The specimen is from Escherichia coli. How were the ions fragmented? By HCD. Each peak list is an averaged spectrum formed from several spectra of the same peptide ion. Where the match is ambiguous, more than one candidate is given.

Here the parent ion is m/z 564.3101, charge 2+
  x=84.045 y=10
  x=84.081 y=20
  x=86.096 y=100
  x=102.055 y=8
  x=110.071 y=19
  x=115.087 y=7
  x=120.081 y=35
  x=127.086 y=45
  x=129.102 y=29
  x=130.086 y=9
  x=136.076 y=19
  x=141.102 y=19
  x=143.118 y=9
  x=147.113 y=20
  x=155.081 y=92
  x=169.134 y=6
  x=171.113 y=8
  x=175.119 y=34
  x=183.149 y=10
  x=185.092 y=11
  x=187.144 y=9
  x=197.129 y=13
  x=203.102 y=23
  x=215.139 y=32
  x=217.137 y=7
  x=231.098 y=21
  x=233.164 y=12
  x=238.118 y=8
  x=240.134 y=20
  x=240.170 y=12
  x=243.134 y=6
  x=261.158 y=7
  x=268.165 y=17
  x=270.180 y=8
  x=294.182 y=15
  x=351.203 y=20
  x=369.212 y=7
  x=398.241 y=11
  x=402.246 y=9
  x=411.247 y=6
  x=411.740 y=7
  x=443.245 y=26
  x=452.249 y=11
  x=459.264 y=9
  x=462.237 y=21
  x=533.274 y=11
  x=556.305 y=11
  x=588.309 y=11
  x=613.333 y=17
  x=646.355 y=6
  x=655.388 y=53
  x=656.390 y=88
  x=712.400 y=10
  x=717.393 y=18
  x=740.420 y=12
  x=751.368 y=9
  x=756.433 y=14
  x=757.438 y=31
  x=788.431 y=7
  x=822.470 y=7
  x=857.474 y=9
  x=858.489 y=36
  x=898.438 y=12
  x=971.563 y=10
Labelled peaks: y_1 147.113 | y_4 462.237 | y_5 533.274 | y_6 646.355 | y_7 717.393 | y_8 788.431 | y_9(2+) 443.245 | b_2 243.134 | y_1-18 129.102 | y_1-17 130.086 | y_4-64 398.241 | y_9-64(2+) 411.247 | a_1 102.055 | a_2 215.139 | internal PAA 240.134 | imm(E-18) 84.045 | imm(K-17) 84.081 | imm(L/I) 86.096
Candidate peptides: {"ELPAALAPM[Oxidation]AK": "99%"}
Formula: C50H86N12O15S
Monoisotopic mass: 1126.6056 Da
Matched intensity: 30%
Backbone bonds with an ion: 7 of 10
Protein: L-lactate dehydrogenase (lldD, P33232)
Residues: 382-392
Species: Escherichia coli
Order not fixed by the main ion series: E1-L2, P8-A10